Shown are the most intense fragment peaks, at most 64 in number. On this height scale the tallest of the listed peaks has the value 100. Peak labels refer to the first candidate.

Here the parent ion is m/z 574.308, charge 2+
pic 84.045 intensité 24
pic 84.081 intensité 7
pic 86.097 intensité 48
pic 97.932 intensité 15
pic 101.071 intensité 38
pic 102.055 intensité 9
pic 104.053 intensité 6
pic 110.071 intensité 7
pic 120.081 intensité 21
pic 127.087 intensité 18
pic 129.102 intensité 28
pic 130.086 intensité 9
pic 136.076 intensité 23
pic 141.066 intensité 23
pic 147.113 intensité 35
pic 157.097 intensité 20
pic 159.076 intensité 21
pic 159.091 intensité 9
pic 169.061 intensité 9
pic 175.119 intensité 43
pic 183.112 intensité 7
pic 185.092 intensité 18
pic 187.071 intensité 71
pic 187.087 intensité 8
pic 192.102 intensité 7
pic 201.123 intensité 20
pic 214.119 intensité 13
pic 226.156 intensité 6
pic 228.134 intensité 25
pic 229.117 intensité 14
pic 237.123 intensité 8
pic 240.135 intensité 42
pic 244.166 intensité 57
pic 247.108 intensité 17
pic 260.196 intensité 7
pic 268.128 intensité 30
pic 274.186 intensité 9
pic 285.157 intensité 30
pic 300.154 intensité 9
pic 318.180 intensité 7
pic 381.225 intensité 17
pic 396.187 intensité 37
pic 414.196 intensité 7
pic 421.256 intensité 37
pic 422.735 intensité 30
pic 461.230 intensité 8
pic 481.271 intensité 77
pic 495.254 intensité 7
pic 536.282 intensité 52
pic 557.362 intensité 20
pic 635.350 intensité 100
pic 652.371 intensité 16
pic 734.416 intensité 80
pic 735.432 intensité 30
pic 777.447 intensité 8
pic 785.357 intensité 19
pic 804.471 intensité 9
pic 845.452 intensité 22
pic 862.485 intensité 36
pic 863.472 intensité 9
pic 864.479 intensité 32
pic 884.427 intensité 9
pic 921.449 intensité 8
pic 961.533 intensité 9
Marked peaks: y1 (175.119), y2 (274.186), y3 (421.256), y4 (536.282), y5 (635.350), y5(2+) (318.180), y6 (734.416), y7 (862.485), y8 (961.533), y8(2+) (481.271), b2 (187.071), b4 (414.196), y7-17 (845.452), y7-18(2+) (422.735), b2-18 (169.061), b3-18 (268.128), b4-18 (396.187), b5-18 (495.254), a1 (102.055), a2 (159.076), int GV-28 (129.102), int GV (157.097), int VQ (228.134), int GVQ (285.157), immonium E-18 (84.045), immonium Q (101.071), immonium F (120.081)
Putative peptide: EGVQVVDFVR
Estimated confidence: 99%
Other candidates: none in contention
Chemical formula: C51H82N14O16
Calculated mass: 1146.6033 Da
Bonds covered: 8 of 9
Protein match: Elongation factor Ts, mitochondrial (v1g215604, A7SPW6)
Location: 276-285
Protein's organism: Nematostella vectensis

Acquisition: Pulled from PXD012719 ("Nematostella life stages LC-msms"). Biological source: Nematostella vectensis. Proteolysis: trypsin. Instrument: Q Exactive; fragmentation: HCD.